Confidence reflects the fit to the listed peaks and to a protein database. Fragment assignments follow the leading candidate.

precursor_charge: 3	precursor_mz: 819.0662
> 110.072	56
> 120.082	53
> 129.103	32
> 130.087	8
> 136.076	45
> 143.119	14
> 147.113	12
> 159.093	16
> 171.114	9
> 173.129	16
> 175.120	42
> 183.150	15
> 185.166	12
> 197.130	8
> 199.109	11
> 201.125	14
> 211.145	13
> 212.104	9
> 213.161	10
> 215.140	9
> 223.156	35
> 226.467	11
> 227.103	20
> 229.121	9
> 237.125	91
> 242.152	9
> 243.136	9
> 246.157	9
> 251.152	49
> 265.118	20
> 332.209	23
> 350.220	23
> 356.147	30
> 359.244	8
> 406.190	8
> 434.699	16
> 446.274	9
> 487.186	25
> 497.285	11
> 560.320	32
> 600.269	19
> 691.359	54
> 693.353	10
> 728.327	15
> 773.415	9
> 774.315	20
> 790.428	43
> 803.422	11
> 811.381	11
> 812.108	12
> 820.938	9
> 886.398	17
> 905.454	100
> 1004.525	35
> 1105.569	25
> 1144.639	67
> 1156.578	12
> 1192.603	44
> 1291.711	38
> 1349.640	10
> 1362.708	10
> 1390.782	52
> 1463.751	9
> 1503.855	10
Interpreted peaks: 175.120 y1 +R, 246.157 y2 +A, 359.244 y3 +I, 446.274 y4 +S, 560.320 y5 +N, 691.359 y6 +M, 790.428 y7 +V, 905.454 y8 +D, 1004.525 y9 +V, 1105.569 y10 +T, 1192.603 y11 +S, 1362.708 y13 +GI, 1463.751 y14 +T, 265.118 b2 +TY, 237.125 a2, 356.147 int(PEE), 487.186 int(PEEM), 600.269 int(PEEMI), 136.076 immonium Y
Proposed peptide: TYPEEMIQTGISTVDVMNSIAR, 0.99
PTMs: none
Formula: C104H171N27O37S2
Calculated monoisotopic mass: 2454.1771 Da
Error: -0.1 ppm
Explained intensity: 44%
Cleavages seen: 14 of 21
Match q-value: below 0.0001
Measured neutral mass: 2454.177 Da

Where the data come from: Digestion was done with trypsin. The fragments were produced by HCD.